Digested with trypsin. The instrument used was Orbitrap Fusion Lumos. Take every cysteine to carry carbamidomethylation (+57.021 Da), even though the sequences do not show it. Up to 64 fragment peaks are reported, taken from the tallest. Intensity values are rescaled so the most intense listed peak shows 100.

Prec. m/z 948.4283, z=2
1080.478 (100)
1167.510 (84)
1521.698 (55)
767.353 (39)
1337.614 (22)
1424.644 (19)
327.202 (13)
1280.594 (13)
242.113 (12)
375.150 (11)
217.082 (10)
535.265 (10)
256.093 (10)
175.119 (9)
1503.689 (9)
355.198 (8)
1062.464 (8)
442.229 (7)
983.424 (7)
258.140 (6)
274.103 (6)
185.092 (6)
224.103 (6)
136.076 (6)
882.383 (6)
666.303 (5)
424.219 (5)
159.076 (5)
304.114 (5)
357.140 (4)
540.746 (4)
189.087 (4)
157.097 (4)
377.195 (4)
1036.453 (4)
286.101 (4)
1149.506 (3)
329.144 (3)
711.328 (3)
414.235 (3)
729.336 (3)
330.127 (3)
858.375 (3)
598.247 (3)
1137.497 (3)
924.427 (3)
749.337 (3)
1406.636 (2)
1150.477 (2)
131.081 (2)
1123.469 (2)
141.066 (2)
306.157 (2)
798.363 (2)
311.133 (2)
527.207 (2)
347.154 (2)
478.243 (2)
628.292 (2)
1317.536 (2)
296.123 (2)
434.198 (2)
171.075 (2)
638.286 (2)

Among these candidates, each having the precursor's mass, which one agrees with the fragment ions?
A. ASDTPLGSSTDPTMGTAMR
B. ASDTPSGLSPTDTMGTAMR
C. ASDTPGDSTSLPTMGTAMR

Final answer: B, ASDTPSGLSPTDTMGTAMR.

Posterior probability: 99%
Explained peaks: a2 at 131.081; b2-H2O at 141.066; internal PS-CO at 157.097; b2 at 159.076; y1 at 175.119; internal PS at 185.092; internal DT-CO at 189.087; internal DT at 217.082; internal PSG-H2O at 224.103; internal PSG at 242.113; b3-H2O at 256.093; b3 at 274.103; internal SDT-H2O at 286.101; internal SDT at 304.114; y2 at 306.157; a4 at 347.154; internal PSGL at 355.198; b4-H2O at 357.140; b4 at 375.150; y3 at 377.195; internal PSGLS at 442.229; y4 at 478.243; y5 at 535.265; y10++ at 540.746; b7-H2O at 598.247; y6 at 666.303; b8-H2O at 711.328; b8 at 729.336; y7-H2O at 749.337; y7 at 767.353; b9-H2O at 798.363; y8 at 882.383; y9 at 983.424; y10-H2O at 1062.464; y10 at 1080.478; y11-H2O at 1149.506; y11-NH3 at 1150.477; y11 at 1167.510; y12 at 1280.594; y13 at 1337.614; y14-H2O at 1406.636; y14 at 1424.644; y15-H2O at 1503.689; y15 at 1521.698